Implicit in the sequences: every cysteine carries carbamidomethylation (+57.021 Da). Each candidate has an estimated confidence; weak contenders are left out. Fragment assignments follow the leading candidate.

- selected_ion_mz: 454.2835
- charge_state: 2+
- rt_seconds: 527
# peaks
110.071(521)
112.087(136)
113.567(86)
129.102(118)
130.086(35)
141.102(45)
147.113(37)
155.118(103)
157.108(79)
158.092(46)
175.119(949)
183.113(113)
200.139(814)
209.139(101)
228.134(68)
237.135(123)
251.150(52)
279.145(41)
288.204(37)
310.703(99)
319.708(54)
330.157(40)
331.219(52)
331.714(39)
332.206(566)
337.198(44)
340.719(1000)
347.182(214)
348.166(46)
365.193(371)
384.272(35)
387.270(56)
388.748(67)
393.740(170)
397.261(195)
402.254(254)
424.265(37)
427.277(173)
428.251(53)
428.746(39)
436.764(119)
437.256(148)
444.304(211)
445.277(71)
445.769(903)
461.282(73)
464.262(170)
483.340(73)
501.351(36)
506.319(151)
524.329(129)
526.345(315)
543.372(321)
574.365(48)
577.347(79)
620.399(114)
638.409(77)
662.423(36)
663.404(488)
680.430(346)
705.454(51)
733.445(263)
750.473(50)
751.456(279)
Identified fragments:
y1 +R: 175.119
y2 +R: 331.219
y3 +I: 444.304
y4 +V: 543.372
y5 +H: 680.430
y5^2+: 340.719
y6^2+ +I: 397.261
b2 +NI: 228.134
b3 +H: 365.193
b4 +V: 464.262
b5 +I: 577.347
b6 +R: 733.445
y1-H2O: 157.108
y1-NH3: 158.092
y3-NH3: 427.277
y4-NH3: 526.345
y5-NH3: 663.404
y5-NH3^2+: 332.206
y6-NH3^2+: 388.748
b3-H2O: 347.182
b3-NH3: 348.166
a2: 200.139
a3: 337.198
a6: 705.454
parent-H2O^2+: 445.277
parent-NH3^2+: 445.769
int. HV-CO: 209.139
int. HV: 237.135
int. IH: 251.150
int. HVIR: 506.319
Imm-H: 110.071
Imm-R-NH3: 112.087
Possible sequences:
1) NIHVIRR [confident]
Modifications: none; Elemental formula: C39H70N16O9; Theoretical neutral mass: 906.5512 Da; Precursor error: +1.4 ppm; Bond coverage: 6 of 6; Organism: Homo sapiens; Observed mass: 906.552 Da; Residues the ladder does not order: none

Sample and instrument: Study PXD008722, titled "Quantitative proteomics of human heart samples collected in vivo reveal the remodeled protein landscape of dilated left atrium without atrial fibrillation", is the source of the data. The analysed material came from Homo sapiens. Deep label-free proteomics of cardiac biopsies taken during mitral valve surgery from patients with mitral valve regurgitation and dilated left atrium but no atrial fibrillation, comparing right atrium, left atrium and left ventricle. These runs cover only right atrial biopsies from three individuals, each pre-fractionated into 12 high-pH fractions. The proteins underwent trypsin digestion. The instrument in this experiment was Q Exactive; ions were fragmented by HCD.